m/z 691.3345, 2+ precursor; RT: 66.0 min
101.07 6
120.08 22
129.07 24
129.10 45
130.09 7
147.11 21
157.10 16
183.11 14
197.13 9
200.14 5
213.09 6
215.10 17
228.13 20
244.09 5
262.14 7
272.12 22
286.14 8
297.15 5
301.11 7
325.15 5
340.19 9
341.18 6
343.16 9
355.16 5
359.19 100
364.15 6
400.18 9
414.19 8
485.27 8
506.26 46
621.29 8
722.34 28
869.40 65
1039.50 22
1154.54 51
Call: AGVN(+0.98)GLFTDFPDK
Reliability: near certain, 99%
Modified residues: deamidation on N4
Elemental formula: C63H92N14O21
Theoretical neutral mass: 1380.6561 Da
Share of listed intensity explained: 86%
Bond coverage: 11 of 12
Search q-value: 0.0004
Protein match: Glycerophosphodiester phosphodiesterase, periplasmic (glpQ, P09394)
Observed mass: 1380.654 Da
Peak annotations: 101.07 = a2, 120.08 = immonium F, 129.07 = b2, 129.10 = y1-H2O, 130.09 = y1-NH3, 147.11 = y1, 157.10 = GV internal, 200.14 = a3, 213.09 = PD internal, 215.10 = VN(+0.98) internal, 228.13 = b3, 262.14 = y2, 272.12 = GVN(+0.98) internal, 286.14 = N(+0.98)GL internal, 325.15 = b4-H2O, 341.18 = y3-H2O, 343.16 = b4, 359.19 = y3, 364.15 = FTD internal, 400.18 = b5, 506.26 = y4, 621.29 = y5, 722.34 = y6, 869.40 = y7, 1154.54 = y10

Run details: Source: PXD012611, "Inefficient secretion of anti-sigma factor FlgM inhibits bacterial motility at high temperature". Sample origin: Escherichia coli. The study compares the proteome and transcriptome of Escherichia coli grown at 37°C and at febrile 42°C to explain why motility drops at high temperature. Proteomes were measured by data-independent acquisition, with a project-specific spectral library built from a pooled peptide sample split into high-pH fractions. The proteins underwent trypsin digestion. Data were collected on Q Exactive.